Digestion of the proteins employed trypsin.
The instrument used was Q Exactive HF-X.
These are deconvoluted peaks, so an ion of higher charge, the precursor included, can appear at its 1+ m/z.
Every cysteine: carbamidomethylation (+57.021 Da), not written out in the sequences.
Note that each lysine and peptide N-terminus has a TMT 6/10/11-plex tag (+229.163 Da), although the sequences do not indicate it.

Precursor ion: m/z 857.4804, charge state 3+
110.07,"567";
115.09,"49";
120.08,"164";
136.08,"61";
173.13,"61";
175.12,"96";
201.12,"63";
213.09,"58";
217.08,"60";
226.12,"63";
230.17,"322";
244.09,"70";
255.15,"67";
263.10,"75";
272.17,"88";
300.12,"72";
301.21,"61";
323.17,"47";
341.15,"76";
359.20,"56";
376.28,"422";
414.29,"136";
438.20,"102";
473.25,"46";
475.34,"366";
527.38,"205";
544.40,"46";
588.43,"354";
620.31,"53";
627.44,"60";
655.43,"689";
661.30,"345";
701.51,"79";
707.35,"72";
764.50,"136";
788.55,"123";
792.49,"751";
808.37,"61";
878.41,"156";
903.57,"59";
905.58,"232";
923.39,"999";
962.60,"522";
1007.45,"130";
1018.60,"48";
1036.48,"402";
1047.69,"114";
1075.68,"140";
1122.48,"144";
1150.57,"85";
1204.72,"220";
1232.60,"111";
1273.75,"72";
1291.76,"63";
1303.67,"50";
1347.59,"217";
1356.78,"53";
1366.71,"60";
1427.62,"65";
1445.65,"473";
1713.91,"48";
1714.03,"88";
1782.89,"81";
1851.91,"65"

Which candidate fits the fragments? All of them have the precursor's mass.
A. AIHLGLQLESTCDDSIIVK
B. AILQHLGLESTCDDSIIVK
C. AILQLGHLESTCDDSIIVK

The answer is B. How many b and y ions does each candidate match? 15 for A, 19 for B and 17 for C.

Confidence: near certain
Peak assignments: y1 376.28 | y2 475.34 | y3 588.43 | y4 701.51 | y5 788.55 | y6 903.57 | y7 1018.60 | y10 1366.71 | b1 301.21 | b2 414.29 | b3 527.38 | b4 655.43 | b5 792.49 | b6 905.58 | b7 962.60 | b8 1075.68 | b9 1204.72 | b10 1291.76 | b14 1782.89 | b10-H2O 1273.75 | b15-H2O 1851.91 | a4 627.44 | a5 764.50 | a8 1047.69 | SI-CO internal 173.13 | SI internal 201.12 | ES internal 217.08 | immonium H 110.07 | cleaved tag 230.17